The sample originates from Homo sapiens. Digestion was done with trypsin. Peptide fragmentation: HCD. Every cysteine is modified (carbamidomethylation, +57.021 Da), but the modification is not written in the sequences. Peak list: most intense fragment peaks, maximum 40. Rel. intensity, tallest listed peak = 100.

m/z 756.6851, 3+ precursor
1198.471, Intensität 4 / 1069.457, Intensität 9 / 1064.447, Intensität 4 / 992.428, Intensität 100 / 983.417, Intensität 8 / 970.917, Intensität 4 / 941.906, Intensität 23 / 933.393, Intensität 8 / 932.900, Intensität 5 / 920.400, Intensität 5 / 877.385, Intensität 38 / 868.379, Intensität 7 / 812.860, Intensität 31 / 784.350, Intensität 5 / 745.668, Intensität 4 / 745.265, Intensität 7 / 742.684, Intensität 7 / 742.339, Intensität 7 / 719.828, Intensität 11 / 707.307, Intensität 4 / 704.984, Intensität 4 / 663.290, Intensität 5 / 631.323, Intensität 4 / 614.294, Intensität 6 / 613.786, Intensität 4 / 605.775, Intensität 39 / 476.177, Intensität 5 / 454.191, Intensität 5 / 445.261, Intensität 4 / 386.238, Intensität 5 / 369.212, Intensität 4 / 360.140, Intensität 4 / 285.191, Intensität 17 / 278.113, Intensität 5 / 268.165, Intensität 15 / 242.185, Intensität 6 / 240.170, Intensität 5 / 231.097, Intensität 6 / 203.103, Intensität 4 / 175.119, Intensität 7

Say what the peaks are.
175.119: y1
203.103: TE-28 internal
231.097: TE internal
268.165: b2-17
285.191: b2
360.140: TEE internal
369.212: b3-17
386.238: b3
445.261: y3
605.775: y10(2+)
614.294: y5-17
631.323: y5
663.290: y11(2+)
719.828: y12(2+)
784.350: y13(2+)
812.860: y14(2+)
868.379: y15-18(2+)
877.385: y15(2+)
932.900: y16-18(2+)
933.393: y16-17(2+)
941.906: y16(2+)
983.417: y17-18(2+)
992.428: y17(2+)

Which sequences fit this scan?
[Carbamyl]-LKTEEGEIDYSAEEGENRR (0.99)

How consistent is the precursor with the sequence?
Error in ppm: +1.4 (calculated m/z 756.6840).

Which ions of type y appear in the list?
y1, y3, y5, y10, y11, y12, y13, y14, y15, y16 and y17.